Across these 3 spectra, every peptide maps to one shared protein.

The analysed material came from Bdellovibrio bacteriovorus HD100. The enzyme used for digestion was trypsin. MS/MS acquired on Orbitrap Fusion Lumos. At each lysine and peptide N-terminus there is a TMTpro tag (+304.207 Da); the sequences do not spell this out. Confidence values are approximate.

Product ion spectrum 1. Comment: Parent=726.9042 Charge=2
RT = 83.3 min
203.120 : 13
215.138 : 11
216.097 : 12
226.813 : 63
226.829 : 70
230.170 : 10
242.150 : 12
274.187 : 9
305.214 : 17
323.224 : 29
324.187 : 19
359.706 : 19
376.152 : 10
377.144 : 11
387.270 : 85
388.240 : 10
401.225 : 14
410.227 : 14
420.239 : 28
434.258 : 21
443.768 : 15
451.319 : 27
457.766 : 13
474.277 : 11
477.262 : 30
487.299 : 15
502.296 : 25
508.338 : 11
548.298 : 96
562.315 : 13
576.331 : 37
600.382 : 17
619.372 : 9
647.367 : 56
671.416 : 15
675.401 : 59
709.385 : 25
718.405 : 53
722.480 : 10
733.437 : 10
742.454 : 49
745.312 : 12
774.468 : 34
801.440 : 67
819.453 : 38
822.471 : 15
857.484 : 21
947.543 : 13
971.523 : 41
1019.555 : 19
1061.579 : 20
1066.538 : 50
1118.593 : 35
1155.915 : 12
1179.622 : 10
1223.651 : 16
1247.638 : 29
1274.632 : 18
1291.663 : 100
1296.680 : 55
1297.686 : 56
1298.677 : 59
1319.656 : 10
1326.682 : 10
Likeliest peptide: EQFLEDLVR
How sure: 0.99
Fragment ions: y2 274.187, tag ion 305.214, y3 387.270, b1 434.258, y4 502.296, b2 562.315, b3 709.385, b4 822.471, y8 1019.555, b6 1066.538, b7 1179.622
Probable second peptide in the scan: DQVATLEFNDAALQALR (3+), giving y4 487.299, b2 548.298, y5 600.382, b3 647.367, y6 671.416, b4 718.405, y7 742.454, b5 819.453, y8 857.484, y9 971.523, b7 1061.579, y10 1118.593, y11 1247.638

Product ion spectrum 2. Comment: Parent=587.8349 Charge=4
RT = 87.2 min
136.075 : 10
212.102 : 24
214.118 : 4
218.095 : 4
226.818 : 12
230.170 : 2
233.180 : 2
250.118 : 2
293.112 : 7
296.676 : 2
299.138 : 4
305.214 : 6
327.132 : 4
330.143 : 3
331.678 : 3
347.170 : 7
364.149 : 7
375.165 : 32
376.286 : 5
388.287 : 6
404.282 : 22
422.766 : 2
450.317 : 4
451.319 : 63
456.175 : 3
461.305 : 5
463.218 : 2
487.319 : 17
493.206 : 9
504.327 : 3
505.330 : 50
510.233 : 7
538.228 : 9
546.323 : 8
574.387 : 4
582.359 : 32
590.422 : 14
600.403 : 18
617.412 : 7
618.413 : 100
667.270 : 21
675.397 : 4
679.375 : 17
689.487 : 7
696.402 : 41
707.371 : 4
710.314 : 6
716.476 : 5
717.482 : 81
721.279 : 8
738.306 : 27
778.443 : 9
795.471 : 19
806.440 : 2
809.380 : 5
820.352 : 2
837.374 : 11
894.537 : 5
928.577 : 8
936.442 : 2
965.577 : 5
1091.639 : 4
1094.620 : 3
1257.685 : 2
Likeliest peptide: VTLVPNYYEAVVNMK
How sure: 0.99
Fragment ions: Imm-Y 136.075, internal-PN 212.102, internal-VN 214.118, internal-YE 293.112, internal-YY-CO 299.138, tag ion 305.214, internal-YY 327.132, internal-YEA 364.149, internal-PNY 375.165, a1 376.286, b1 404.282, y1 451.319, internal-YYE 456.175, internal-YEAV 463.218, b2-H2O 487.319, b2 505.330, internal-PNYY 538.228, y2 582.359, a3 590.422, b3-H2O 600.403, b3 618.413, internal-PNYYE 667.270, y3-NH3 679.375, a4 689.487, y3 696.402, b4 717.482, internal-PNYYEA 738.306, y4-NH3 778.443, y4 795.471, y5 894.537, b6 928.577, y6 965.577, b7 1091.639, y7 1094.620, y8 1257.685

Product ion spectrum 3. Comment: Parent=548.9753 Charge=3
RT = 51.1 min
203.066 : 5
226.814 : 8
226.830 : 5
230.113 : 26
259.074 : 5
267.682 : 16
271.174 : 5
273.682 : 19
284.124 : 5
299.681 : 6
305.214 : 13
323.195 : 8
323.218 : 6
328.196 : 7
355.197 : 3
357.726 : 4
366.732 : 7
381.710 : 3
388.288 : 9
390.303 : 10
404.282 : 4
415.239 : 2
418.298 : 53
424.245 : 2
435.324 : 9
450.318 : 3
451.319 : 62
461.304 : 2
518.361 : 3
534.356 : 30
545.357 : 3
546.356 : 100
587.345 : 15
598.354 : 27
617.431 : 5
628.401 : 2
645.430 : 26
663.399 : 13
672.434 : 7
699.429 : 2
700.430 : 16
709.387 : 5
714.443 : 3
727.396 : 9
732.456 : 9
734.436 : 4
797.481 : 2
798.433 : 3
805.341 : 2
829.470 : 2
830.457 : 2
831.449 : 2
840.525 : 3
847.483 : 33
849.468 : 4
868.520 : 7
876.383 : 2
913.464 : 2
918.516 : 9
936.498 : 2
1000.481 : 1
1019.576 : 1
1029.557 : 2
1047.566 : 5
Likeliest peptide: IQVSDAEM[Oxidation]K
How sure: 0.99
Fragment ions: internal-SD 203.066, y2-CH4SO²⁺ 267.682, y2²⁺ 299.681, tag ion 305.214, y3-H2O²⁺ 355.197, a1 390.303, b1 418.298, y1 451.319, a2 518.361, y2-CH4SO 534.356, b2 546.356, y2 598.354, a3 617.431, b3-NH3 628.401, b3 645.430, y3-CH4SO 663.399, y3-H2O 709.387, b4-H2O 714.443, y3 727.396, b4 732.456, y4-CH4SO 734.436, y4 798.433, b5-H2O 829.470, b5-NH3 830.457, b5 847.483, y5-CH4SO 849.468, y5 913.464, b6 918.516, y6-CH4SO 936.498, b7-H2O 1029.557, b7 1047.566

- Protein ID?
  peptidylprolyl isomerase (ppiD, Q6MRQ5).

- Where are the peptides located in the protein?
  EQFLEDLVR (55-63), IQVSDAEMK (106-114), VTLVPNYYEAVVNMK (188-202).

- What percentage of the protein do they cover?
  Sequence coverage is 12% (33 of 269 residues).